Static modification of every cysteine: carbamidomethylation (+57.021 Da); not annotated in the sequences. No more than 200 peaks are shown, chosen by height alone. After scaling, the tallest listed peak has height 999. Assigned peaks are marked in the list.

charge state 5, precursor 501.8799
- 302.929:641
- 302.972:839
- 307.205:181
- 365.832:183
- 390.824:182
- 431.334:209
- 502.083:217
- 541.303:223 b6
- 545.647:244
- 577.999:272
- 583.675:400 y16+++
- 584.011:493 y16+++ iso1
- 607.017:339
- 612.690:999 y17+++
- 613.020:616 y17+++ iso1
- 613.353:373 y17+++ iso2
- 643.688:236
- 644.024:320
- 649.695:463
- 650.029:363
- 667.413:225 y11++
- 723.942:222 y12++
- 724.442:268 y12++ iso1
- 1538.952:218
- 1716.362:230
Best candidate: AVEGLAESGGSTLKSIERFLKGQK 60%

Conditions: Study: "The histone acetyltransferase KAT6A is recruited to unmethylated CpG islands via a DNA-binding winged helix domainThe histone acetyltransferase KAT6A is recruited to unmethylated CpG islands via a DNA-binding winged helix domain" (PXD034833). Species sampled: Homo sapiens. The sample: strain: HEK293; material: cells; extract: FLAG immunoprecipitation. Digestion was done with trypsin. Data were collected with HCD fragmentation on Q Exactive HF.